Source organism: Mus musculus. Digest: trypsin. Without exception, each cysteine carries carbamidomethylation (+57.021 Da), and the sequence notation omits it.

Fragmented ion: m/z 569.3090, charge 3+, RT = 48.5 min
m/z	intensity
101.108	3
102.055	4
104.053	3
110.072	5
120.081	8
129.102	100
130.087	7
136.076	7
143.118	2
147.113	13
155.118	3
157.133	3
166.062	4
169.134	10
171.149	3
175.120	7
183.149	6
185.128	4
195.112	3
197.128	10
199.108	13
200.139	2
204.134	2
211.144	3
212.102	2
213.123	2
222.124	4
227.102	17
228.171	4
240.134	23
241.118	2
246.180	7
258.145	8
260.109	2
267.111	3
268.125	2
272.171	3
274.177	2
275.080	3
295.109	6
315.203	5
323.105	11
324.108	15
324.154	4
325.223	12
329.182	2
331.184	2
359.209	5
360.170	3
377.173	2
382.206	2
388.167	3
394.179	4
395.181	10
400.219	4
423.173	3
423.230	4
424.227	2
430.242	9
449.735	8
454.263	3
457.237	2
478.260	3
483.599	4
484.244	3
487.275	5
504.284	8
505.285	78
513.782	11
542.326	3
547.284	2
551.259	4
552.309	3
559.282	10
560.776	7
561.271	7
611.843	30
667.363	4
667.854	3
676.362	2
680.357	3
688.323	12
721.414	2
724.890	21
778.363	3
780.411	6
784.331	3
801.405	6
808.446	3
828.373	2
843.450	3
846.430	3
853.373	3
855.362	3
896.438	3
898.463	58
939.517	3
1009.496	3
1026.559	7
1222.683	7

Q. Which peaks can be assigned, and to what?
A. y1 +R at 175.120; y3 +PS at 359.209; y4 +A at 430.242; y5 +E at 559.282; y6 +E at 688.323; y7 +L at 801.405; y8 +P at 898.463; y8^2 at 449.735; y9 +K at 1026.559; y9^2 at 513.782; y11 +PV at 1222.683; y11^2 at 611.843; y12^2 +E at 676.362; y13^2 +P at 724.890; y13^3 at 483.599; b2 +KE at 258.145; b4 +PE at 484.244; b6 +PV at 680.357; b7 +K at 808.446; y12-18^2 at 667.363; y12-17^2 at 667.854; y14-18^2 at 780.411; b2-18 at 240.134; b2-17 at 241.118; a1 at 101.108; internal PEP at 324.154; internal PVK at 325.223; internal EPVK at 454.263; E immonium at 102.055

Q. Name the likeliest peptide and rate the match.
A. {"KEPEPVKPLEEAPSR": "99%"}